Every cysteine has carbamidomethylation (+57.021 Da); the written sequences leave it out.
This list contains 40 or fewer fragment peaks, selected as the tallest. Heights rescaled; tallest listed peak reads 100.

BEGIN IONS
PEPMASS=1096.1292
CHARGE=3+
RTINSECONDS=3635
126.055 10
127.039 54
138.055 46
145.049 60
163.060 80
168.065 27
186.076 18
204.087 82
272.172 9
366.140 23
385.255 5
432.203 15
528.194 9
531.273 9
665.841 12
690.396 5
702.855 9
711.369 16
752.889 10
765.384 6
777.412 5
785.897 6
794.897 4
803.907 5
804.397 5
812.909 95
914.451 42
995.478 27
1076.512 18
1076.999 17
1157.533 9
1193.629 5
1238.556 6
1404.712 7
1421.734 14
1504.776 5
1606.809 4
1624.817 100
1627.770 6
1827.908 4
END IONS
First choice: FFHVN(HexNAc2Hex9)SSAFLPR [probable]
Molecular formula: C138H212N20O71 | Mass error: +2.0 ppm | Cleavages seen: 6 of 11 | Stretches of unproven order: F1-H3, S7-F9, P11-R12
Fragment ions:
272.172 → y(2)+
385.255 → y(3)+
690.396 → y(6)+
777.412 → y(7)+
432.203 → b(3)+
531.273 → b(4)+
138.055 → HexNAc fragment oxonium
168.065 → HexNAc-2H2O oxonium
186.076 → HexNAc-H2O oxonium
204.087 → HexNAc oxonium
366.140 → HexHexNAc oxonium
528.194 → Hex2HexNAc oxonium
711.369 → Y0++
812.909 → Y1++
914.451 → Y2++
995.478 → Y3++
1076.512 → Y4++
1157.533 → Y5++
1421.734 → Y0+
1624.817 → Y1+
1827.908 → Y2+

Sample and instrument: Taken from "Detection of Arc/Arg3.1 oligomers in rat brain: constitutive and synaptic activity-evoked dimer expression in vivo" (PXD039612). The biological source of the sample is Rattus norvegicus. The study asks whether Arc/Arg3.1 forms oligomers in mammalian brain, using in situ crosslinking, Arc immunoprecipitation and SDS-PAGE. Gel bands matching Arc monomer, dimer or oligomer sizes were excised and analysed by LC-MS/MS to confirm Arc in them. Dentate gyrus tissue after LTP induction in rats was compared with contralateral control tissue by immunoblotting. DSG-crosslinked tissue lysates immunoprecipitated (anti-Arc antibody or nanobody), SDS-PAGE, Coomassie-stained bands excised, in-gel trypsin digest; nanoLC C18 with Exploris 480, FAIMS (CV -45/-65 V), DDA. Proteolytic enzyme: trypsin. Setup: Orbitrap Exploris 480, HCD.